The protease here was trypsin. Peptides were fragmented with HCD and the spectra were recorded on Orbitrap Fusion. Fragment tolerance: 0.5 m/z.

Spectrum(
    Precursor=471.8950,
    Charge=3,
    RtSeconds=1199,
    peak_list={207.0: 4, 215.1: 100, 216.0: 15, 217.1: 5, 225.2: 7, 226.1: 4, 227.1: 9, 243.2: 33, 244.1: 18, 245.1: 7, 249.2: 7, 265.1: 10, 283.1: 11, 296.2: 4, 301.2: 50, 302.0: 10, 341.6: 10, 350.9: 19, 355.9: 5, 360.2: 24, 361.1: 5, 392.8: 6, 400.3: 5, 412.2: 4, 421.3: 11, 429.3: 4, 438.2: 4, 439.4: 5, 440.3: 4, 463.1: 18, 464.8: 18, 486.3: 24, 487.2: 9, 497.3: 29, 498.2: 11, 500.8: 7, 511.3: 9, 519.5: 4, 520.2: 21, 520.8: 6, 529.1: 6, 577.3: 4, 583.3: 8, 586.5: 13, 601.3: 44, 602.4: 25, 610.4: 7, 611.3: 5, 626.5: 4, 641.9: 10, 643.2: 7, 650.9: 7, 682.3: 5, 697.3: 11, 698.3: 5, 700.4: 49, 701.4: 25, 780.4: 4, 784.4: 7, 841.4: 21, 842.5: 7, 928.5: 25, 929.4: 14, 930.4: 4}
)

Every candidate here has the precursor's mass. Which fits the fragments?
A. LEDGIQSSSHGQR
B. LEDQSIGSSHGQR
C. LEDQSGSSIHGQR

C. The matched b and y ions number 7 for A, 12 for B and 16 for C.

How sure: 99%
Peak labels: 215.1 a2, 225.2 b2-H2O, 243.2 b2, 249.2 y4²⁺, 360.2 y3, 361.1 y3 isotope, 392.8 y7²⁺, 421.3 y8²⁺, 464.8 y9²⁺, 486.3 b4, 487.2 b4 isotope, 497.3 y4, 498.2 y4 isotope, 586.5 y11²⁺, 610.4 y5, 641.9 y12-H2O²⁺, 650.9 y12²⁺, 697.3 y6, 698.3 y6 isotope, 784.4 y7, 841.4 y8, 842.5 y8 isotope, 928.5 y9, 929.4 y9 isotope